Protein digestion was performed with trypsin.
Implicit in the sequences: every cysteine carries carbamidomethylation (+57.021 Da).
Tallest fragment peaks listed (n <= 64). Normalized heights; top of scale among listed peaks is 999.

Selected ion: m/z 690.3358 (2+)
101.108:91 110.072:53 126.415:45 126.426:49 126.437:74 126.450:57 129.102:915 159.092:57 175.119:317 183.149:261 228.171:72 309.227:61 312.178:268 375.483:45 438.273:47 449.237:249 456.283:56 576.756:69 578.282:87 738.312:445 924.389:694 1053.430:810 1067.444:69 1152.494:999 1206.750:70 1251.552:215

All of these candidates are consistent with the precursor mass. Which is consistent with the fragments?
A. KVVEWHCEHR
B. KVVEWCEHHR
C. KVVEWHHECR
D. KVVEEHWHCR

(B)
Count the b and y ions that match: 10 for A, 12 for B, 9 for C and 8 for D.

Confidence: firm
Assignments:
| m/z | ion |
|---|---|
| 101.108 | a1 |
| 110.072 | H immonium |
| 159.092 | W immonium |
| 175.119 | y1 |
| 228.171 | b2 |
| 309.227 | b3-H2O |
| 312.178 | y2 |
| 438.273 | b4-H2O |
| 449.237 | y3 |
| 456.283 | b4 |
| 576.756 | y8++ |
| 578.282 | y4 |
| 738.312 | y5 |
| 924.389 | y6 |
| 1053.430 | y7 |
| 1152.494 | y8 |
| 1251.552 | y9 |